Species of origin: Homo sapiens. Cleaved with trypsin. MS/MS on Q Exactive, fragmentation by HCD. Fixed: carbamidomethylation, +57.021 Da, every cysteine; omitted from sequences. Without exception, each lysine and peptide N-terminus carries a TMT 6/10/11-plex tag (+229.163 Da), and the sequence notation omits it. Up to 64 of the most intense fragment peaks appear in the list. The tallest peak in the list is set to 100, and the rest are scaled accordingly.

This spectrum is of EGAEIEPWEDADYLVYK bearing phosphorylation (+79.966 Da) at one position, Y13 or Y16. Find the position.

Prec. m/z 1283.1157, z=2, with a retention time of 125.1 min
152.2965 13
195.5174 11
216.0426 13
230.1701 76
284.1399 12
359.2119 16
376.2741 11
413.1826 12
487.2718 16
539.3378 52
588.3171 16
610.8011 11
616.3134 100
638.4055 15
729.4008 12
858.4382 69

Answer: Y13 (EGAEIEPWEDADY[Phospho]LVYK). The signal assigned to y2 at 539.3378 and y3 at 638.4055 is compatible with Y13 and not with Y16.

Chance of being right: 0.99
Identified fragments: y1 at 376.2741, y2 at 539.3378, y3 at 638.4055, b1 at 359.2119, b3 at 487.2718, b4 at 616.3134, b5 at 729.4008, b6 at 858.4382, a4 at 588.3171, internal PW at 284.1399, internal EPW at 413.1826, imm Y(ph) at 216.0426, tag ion at 230.1701